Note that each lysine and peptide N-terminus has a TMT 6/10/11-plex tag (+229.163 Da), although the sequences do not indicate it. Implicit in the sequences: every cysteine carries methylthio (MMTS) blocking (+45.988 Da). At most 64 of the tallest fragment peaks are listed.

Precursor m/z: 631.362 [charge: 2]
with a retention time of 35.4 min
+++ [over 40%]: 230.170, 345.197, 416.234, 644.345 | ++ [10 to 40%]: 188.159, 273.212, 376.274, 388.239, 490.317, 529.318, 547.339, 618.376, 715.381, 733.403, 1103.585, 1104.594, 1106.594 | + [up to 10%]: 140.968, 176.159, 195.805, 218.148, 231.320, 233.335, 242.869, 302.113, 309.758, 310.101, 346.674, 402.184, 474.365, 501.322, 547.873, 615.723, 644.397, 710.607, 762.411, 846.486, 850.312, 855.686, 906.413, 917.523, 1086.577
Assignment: DAIDAGNK (99%)
Mods: only the fixed ones
Chemical formula: C48[13C]8H94N12[15N]2O18
Monoisotopic mass: 1260.7080 Da
Cleavages seen: 7 of 7
Neutral mass: 1260.709 Da
Order taken from the database: none
Assigned peaks:
m/z 230.170: cleaved tag
m/z 345.197: b(1)
m/z 376.274: y(1)
m/z 388.239: a(2)
m/z 416.234: b(2)
m/z 490.317: y(2)
m/z 501.322: a(3)
m/z 529.318: b(3)
m/z 547.339: y(3)
m/z 618.376: y(4)
m/z 644.345: b(4)
m/z 715.381: b(5)
m/z 733.403: y(5)
m/z 846.486: y(6)
m/z 917.523: y(7)

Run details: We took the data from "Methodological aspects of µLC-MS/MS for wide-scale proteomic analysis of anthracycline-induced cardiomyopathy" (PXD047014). Organism of origin: Oryctolagus cuniculus. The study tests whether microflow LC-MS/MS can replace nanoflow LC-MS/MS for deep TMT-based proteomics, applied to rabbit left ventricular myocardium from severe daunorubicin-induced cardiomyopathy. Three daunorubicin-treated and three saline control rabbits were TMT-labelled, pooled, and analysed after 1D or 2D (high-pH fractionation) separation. LV myocardium lysed in SDC/urea, TCEP/MMTS, acetone precipitation, Lys-C/trypsin digestion, TMT 10-plex labelling and pooling, high-pH reversed-phase fractionation, microflow (HALO C18, 1 mm) or nanoflow LC on Q Exactive Plus, positive mode MS2. The peptides result from digestion with trypsin. Frag. method: HCD.